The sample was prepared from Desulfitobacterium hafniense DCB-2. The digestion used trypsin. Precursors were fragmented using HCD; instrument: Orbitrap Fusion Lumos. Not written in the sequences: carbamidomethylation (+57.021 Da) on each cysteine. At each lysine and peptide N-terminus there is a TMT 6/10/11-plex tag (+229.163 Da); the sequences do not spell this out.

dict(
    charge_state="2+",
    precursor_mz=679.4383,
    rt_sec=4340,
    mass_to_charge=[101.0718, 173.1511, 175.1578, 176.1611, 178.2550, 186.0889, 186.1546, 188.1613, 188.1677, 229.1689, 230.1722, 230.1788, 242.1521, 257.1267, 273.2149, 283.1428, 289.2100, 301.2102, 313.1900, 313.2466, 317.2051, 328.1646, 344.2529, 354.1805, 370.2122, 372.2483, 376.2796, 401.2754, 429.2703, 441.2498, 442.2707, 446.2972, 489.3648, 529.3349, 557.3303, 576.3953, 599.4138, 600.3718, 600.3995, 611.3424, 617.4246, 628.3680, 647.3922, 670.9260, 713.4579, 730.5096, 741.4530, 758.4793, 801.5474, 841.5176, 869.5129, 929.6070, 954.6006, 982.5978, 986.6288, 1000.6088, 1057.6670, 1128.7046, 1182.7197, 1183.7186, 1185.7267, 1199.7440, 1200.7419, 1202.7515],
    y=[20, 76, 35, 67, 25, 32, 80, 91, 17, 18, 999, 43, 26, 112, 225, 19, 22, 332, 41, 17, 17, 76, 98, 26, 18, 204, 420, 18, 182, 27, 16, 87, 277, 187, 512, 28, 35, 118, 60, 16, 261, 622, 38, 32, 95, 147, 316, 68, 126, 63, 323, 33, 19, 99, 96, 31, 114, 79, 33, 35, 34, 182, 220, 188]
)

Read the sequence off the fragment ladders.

The precursor at m/z 679.4383, charge 2+, has a neutral mass of 1356.862 Da.

y series, reading in from the C-terminus, initial value water plus a proton (19.018):
y1 376.2796: +357.2618 = K(+229.16)
y2 489.3648: +113.0852 = L/I
y3 617.4246: +128.0598 = Q
y4 730.5096: +113.0850 = L/I
y5 801.5474: +71.0378 = A
y6 929.6070: +128.0596 = Q
y7 986.6288: +57.0218 = G
y8 1057.6670: +71.0382 = A
Delta mass, final y ion to intact peptide (MH+): 300.20 = A with the terminal +229.16

b ladder, starting at 1.007 for a proton, read from the N-terminus:
b1 301.2102: +300.2029 = A with the terminal +229.16
b2 372.2483: +71.0381 = A
b3 429.2703: +57.0220 = G
b4 557.3303: +128.0600 = Q
b5 628.3680: +71.0377 = A
b6 741.4530: +113.0850 = L/I
b7 869.5129: +128.0599 = Q
b8 982.5978: +113.0849 = L/I
Final b -> MH+ less water: 357.26 = K(+229.16)

This spectrum was matched to AAGQAIQLK, which has a computed mass of 1356.849 Da. The mass differences alone cannot distinguish L from I.

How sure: very strong
Peak identities:
230.17	tag ion
628.37	b5
557.33	b4
376.28	y1
301.21	b1
869.51	b7
741.45	b6
489.36	y2
617.42	y3
273.21	a1
372.25	b2
529.33	y8++
429.27	b3
730.51	y4
801.55	y5
600.37	a5
1057.67	y8
257.13	int. AGQ
982.60	b8
344.25	a2
986.63	y7
713.46	a6
328.16	int. AGQA
841.52	a7
600.40	y3-NH3
313.19	int. QAI
599.41	y3-H2O
929.61	y6
670.93	precursor-NH3++
186.09	int. GQ
441.25	int. QAIQ
242.15	int. IQ
101.07	immonium Q
954.60	a8
401.28	y5++
370.21	int. GQAI
611.34	b5-NH3